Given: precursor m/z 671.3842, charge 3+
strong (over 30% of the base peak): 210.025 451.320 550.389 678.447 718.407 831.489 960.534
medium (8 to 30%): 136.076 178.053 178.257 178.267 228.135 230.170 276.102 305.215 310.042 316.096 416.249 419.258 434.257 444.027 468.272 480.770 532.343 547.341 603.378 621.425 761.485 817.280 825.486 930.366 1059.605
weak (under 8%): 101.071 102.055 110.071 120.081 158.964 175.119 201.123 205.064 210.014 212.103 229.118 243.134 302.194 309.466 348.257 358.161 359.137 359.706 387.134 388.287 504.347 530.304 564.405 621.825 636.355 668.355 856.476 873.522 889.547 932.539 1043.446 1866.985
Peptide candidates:
* (tmtpro)-NLADLEVQM(ox)GAVK(tmtpro) - 0.99
Explained intensity: 61% | Bond coverage: 12 of 12 | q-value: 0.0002 | Protein match: ATP-binding cassette sub-family C member 9 (Abcc9, P70170) | Residues the ladder does not order: none
Annotation:
m/z 451.320: y1
m/z 718.407: b4
m/z 960.534: b6
m/z 550.389: y2
m/z 678.447: y4
m/z 831.489: b5
m/z 532.343: b2
m/z 1059.605: b7
m/z 419.258: b1
m/z 603.378: b3
m/z 305.215: cleaved tag
m/z 621.425: y3
m/z 761.485: y5-CH4SO
m/z 276.102: internal QM(ox)
m/z 825.486: y5
m/z 228.135: internal VQ
m/z 205.064: internal M(ox)G
m/z 201.123: internal DL-CO
m/z 932.539: a6
m/z 504.347: a2
m/z 101.071: imm. Q
m/z 358.161: internal DLE
m/z 102.055: imm. E
m/z 229.118: internal DL
m/z 243.134: internal LE
m/z 889.547: y6-CH4SO

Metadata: The sample comes from Mus musculus. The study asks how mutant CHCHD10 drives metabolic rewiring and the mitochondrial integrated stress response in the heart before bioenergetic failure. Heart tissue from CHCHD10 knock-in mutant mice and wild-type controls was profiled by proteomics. Sample details: material: heart. Proteolysis: trypsin. The mass spectrometer used was Orbitrap Fusion Lumos, with HCD as the fragmentation method.